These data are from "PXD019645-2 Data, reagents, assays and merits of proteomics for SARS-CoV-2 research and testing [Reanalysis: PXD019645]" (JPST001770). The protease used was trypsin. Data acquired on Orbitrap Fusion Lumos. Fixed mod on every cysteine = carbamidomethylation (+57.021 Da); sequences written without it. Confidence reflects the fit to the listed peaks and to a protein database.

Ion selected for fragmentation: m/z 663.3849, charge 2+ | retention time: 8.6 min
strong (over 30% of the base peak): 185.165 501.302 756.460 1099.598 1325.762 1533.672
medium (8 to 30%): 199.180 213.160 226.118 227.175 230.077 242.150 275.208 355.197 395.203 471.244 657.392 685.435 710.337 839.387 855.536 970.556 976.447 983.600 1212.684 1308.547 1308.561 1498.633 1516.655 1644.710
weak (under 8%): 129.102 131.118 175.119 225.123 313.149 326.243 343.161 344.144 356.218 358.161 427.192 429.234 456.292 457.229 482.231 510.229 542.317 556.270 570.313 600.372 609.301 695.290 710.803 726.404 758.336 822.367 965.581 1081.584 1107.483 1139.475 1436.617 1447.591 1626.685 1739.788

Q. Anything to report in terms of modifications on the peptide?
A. No modifications to list.

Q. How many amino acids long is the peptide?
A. The peptide is 12 residues long.

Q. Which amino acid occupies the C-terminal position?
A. Lysine [K].

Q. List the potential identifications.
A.
#1 ILEDVVGVPEKK | 99%

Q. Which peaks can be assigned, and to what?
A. 129.10 y1-H2O | 199.18 a2 | 227.18 b2 | 275.21 y2 | 344.14 EDV internal | 355.20 PEK internal | 356.22 b3 | 358.16 LED internal | 457.23 LEDV internal | 471.24 b4 | 501.30 y4 | 542.32 a5 | 570.31 b5 | 600.37 y5 | 657.39 y6 | 726.40 b7 | 756.46 y7 | 855.54 y8 | 970.56 y9 | 1081.58 y10-H2O | 1099.60 y10 | 1212.68 y11 | 1325.76 parent